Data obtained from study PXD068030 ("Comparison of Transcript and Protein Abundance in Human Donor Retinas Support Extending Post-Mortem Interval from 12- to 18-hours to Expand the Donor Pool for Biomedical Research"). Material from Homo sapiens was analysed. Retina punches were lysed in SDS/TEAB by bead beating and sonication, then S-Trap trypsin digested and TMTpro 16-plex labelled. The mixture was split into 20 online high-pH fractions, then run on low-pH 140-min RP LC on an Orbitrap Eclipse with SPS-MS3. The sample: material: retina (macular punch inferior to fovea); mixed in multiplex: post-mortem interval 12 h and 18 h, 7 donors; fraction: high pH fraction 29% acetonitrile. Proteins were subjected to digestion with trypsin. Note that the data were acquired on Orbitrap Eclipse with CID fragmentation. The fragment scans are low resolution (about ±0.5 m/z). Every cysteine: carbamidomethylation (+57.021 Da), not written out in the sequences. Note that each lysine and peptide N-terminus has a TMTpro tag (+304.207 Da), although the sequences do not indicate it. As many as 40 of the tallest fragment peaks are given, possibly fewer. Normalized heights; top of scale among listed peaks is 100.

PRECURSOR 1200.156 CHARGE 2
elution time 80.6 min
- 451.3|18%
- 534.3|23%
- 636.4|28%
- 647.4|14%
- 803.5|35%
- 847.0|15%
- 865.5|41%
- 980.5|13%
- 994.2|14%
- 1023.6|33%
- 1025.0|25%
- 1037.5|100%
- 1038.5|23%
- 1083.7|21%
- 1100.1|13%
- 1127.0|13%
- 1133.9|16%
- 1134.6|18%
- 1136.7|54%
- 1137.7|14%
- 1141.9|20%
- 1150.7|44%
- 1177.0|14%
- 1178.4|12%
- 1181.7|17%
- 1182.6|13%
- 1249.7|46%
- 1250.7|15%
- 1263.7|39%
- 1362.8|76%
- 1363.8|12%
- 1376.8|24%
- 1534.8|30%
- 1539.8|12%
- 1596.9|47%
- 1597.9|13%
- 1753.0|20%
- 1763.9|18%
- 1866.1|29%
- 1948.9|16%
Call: NDLGVGYLLIGDNDNAK, almost certain
Elemental formula: C93[13C]14H173N23[15N]4O34
Matched intensity: 80%
Cleavages seen: 12 of 16
From protein: Aspartyl/asparaginyl beta-hydroxylase (ASPH, Q12797)
Protein positions: 458-474
Taxon: Homo sapiens
Precursor neutral mass: 2398.297 Da
Peak assignments: y1 451.3, b2 534.3, y3 636.4, b3 647.4, b5 803.5, y5 865.5, y6 980.5, b7 1023.6, y7 1037.5, y7 isotope 1038.5, b8 1136.7, b8 isotope 1137.7, y8 1150.7, b9 1249.7, b9 isotope 1250.7, y9 1263.7, b10 1362.8, b10 isotope 1363.8, y10 1376.8, b12 1534.8, y11 1539.8, y12 1596.9, y12 isotope 1597.9, y14 1753.0, b14 1763.9, y15 1866.1, b16 1948.9